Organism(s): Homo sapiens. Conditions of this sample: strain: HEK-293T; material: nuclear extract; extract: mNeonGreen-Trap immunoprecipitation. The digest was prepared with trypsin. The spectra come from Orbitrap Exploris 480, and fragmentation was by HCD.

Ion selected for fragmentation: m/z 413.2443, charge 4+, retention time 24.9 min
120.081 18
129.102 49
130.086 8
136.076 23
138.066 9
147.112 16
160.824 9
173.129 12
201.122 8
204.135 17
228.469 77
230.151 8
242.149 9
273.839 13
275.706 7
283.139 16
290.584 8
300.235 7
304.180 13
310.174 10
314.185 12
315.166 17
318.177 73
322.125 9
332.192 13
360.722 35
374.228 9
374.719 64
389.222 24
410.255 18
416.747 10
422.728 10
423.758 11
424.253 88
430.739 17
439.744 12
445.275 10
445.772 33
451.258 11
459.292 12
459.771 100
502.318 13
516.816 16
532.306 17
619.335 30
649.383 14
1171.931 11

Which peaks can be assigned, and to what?
147.112: y(1) +K
204.135: y(2) +G
332.192: y(3) +Q
445.275: y(4) +I
532.306: y(5) +S
619.335: y(6) +S
310.174: y(6)^2
318.177: b(5)^2
374.719: b(6)^2 +I
424.253: b(7)^2 +V
459.771: b(8)^2 +A
129.102: y(1)-H2O
130.086: y(1)-NH3
315.166: y(3)-NH3
451.258: b(8)-NH3^2
173.129: int IS-CO
201.122: int IS
242.149: int IQ

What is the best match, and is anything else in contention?
RRQGHIVAISSIQGK - high, 99%